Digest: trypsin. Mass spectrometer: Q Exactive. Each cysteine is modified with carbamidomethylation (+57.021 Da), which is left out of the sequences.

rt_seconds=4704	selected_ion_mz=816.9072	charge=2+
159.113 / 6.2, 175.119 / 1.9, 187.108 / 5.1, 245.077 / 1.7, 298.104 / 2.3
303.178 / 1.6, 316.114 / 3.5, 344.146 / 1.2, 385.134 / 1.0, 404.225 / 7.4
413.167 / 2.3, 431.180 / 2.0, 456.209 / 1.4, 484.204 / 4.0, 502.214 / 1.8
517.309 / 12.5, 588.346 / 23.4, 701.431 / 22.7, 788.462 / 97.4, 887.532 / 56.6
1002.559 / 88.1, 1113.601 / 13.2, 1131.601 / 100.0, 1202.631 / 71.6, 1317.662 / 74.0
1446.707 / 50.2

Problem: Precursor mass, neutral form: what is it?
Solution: In daltons, 1631.800, from (m/z − 1.00728) × 2.

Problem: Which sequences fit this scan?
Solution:
- SVEDAQ[+0.9840]DVSLALTQR 0.99

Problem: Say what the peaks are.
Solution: {"159.113": "a2", "175.119": "y1", "187.108": "b2", "245.077": "internal-ED", "298.104": "internal-EDA-H2O", "303.178": "y2", "316.114": "internal-EDA", "344.146": "internal-VED", "404.225": "y3", "413.167": "b4-H2O", "431.180": "b4", "484.204": "b5-H2O", "502.214": "b5", "517.309": "y4", "588.346": "y5", "701.431": "y6", "788.462": "y7", "887.532": "y8", "1002.559": "y9", "1131.601": "y10", "1202.631": "y11", "1317.662": "y12", "1446.707": "y13"}

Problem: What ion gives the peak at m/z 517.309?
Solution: That's y4 at m/z 517.309, in other words the last 4 residues (LTQR), charge 1+.

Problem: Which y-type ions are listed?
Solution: y1, y2, y3, y4, y5, y6, y7, y8, y9, y10, y11, y12 and y13.

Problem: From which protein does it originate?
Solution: Collagen alpha-3(VI) chain (COL6A3, P12111), residues 1755 to 1769.